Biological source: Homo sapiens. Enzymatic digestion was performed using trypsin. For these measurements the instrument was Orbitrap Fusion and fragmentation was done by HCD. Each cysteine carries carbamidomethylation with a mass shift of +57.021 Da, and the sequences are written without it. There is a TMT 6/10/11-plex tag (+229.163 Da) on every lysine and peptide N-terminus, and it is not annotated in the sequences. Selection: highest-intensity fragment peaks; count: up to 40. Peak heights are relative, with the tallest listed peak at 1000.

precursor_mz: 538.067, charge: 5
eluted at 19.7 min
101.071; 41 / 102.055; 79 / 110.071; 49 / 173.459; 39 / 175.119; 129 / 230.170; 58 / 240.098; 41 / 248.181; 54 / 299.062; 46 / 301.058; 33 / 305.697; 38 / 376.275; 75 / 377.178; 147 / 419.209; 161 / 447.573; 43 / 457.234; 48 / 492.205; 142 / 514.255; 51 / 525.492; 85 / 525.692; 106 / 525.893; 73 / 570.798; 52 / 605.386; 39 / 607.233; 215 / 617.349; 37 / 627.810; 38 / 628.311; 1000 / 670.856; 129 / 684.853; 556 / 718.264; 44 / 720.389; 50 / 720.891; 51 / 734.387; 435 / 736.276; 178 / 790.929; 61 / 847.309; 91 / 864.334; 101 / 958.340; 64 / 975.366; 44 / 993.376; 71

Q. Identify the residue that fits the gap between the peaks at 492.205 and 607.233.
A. For a gap of 115.028, the match is aspartate (D), with residue mass 115.027.

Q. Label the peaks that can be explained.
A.
- 175.119: y1+
- 377.178: y3+
- 492.205: y4+
- 607.233: y5+
- 736.276: y6+
- 864.334: y7+
- 993.376: y8+
- 457.234: b6++
- 514.255: b8++
- 570.798: b9++
- 628.311: b10++
- 419.209: b10+++
- 684.853: b11++
- 734.387: b12++
- 790.929: b13++
- 718.264: y6-H2O+
- 847.309: y7-NH3+
- 975.366: y8-H2O+
- 101.071: imm Q
- 102.055: imm E
- 110.071: imm H
- 230.170: whole tag

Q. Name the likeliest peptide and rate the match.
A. HQHGSHGGLDIVIIEQEDDSDR, probability 0.99

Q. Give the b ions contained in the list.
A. b6, b8, b9, b10, b11, b12 and b13.

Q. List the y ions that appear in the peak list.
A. y1, y3, y4, y5, y6, y7 and y8.

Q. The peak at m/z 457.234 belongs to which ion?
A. The ion at m/z 457.234 is b6++, corresponding to the first 6 residues (HQHGSH), charge 2+.